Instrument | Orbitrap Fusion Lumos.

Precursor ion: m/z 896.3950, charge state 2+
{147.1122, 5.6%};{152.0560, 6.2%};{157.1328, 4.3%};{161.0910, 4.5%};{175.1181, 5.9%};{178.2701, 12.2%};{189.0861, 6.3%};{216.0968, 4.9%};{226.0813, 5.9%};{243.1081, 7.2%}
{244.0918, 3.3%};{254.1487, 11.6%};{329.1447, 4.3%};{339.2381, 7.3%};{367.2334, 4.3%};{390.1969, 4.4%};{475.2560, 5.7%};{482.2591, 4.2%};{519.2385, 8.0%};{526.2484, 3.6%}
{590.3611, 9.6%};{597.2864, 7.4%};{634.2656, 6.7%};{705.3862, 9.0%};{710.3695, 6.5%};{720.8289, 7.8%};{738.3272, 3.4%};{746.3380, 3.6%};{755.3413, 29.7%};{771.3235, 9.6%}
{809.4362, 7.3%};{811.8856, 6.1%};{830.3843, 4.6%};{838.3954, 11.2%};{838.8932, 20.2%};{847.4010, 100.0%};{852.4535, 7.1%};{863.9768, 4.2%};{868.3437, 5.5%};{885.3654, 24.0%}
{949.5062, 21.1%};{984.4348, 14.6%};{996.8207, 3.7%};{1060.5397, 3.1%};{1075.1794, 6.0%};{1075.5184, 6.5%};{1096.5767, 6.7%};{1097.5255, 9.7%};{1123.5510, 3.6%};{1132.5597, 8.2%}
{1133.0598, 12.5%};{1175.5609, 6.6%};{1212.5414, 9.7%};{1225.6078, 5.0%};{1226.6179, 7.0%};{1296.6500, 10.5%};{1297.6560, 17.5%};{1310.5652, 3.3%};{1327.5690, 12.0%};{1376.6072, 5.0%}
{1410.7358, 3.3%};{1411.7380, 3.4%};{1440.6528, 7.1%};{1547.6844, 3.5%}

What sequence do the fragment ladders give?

For the precursor at m/z 896.3950 in charge state 2+, the neutral mass is 1790.775 Da.

The y-ion series, read from the C-terminus, with a start of 19.018 (water plus a proton):
y1 147.1122: +128.0944 = K
y3 390.1969: +243.0847 = a gap, perhaps D + Q, or E + N, or G + W
y4 519.2385: +129.0416 = E
y5 634.2656: +115.0271 = D
y6 771.3235: +137.0579 = H
y7 885.3654: +114.0419 = N
y8 984.4348: +99.0694 = V
y9 1097.5255: +113.0907 = L/I
y10 1212.5414: +115.0159 = D
y11 1327.5690: +115.0276 = D
y12 1440.6528: +113.0838 = L/I
Intact peptide (MH+) less the final y ion: 351.13 = a stretch of undetermined residues

Sequence with mass gaps: (351.13 Da)LDDLVNHDE(243.0847 Da)K. Each L may be isoleucine.

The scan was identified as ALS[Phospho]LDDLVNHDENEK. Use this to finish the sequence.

351.13: ALS[Phospho], 351.120 by calculation
243.0847: NE, 243.086 by calculation
Total: 1790.772 Da calculated, 1790.775 Da from the precursor.

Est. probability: 99%
Fragment assignments:
- y1, 147.1122
- y3, 390.1969
- y4, 519.2385
- y5, 634.2656
- y6, 771.3235
- y7, 885.3654
- y8, 984.4348
- y9, 1097.5255
- y10, 1212.5414
- y11, 1327.5690
- y12, 1440.6528
- y12++, 720.8289
- y7-NH3, 868.3437
- y13-H3PO4++, 755.3413
- y14-H3PO4++, 811.8856
- b3-H3PO4, 254.1487
- b4-H3PO4, 367.2334
- b5-H3PO4, 482.2591
- b6-H3PO4, 597.2864
- b7-H3PO4, 710.3695
- b8-H3PO4, 809.4362
- b10-H3PO4, 1060.5397
- b11-H3PO4, 1175.5609
- b14-H3PO4, 1547.6844
- a2, 157.1328
- p-H3PO4++, 847.4010
- int. EN-CO, 216.0968
- int. EN-H2O, 226.0813
- int. EN, 244.0918